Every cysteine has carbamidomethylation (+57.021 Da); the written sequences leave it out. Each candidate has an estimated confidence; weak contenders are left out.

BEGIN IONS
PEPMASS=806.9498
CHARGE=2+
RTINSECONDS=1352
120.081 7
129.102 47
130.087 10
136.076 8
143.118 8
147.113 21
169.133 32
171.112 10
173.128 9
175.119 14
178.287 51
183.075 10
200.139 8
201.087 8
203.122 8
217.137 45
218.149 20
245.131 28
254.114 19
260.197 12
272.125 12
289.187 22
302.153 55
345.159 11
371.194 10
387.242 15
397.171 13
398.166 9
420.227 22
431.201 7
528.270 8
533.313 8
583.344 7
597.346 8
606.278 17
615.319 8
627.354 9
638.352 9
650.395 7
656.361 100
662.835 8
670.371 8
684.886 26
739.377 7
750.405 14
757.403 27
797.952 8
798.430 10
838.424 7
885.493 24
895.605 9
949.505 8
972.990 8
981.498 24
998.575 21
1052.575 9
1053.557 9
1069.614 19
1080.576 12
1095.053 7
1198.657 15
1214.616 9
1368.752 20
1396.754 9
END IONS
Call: LMGLEALKSHIMAAK
Estimated confidence: 0.99
Mods: none | Monoisotopic mass: 1611.8841 Da | Precursor error: +0.6 ppm | Intensity explained: 53%
Ions assigned:
y1 147.113
y2 218.149
y3 289.187
y4 420.227
y5 533.313
y6 670.371
y7 757.403
y8 885.493
y9 998.575
y10 1069.614
y11 1198.657
y13 1368.752
y13(2+) 684.886
y14(2+) 750.405
b2 245.131
b3 302.153
b6 615.319
b10 1080.576
b11(2+) 597.346
y1-H2O 129.102
y1-NH3 130.087
y2-H2O 200.139
y10-NH3 1052.575
a2 217.137
p-H2O(2+) 797.952
p-NH3(2+) 798.430
internal GL-CO 143.118
internal GL 171.112
internal EA-H2O 183.075
internal EA 201.087
internal GLEA 371.194

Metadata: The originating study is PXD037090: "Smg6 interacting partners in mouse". The sample derives from Mus musculus. The sample: material: chromatoid body from testis; genotype: control (Smg6 floxed, Ngn3-Cre negative); extract: DDX4 immunoprecipitation (chromatoid body isolation). Proteolytic enzyme: trypsin. MS instrument: LTQ Orbitrap Elite | fragmentation: HCD.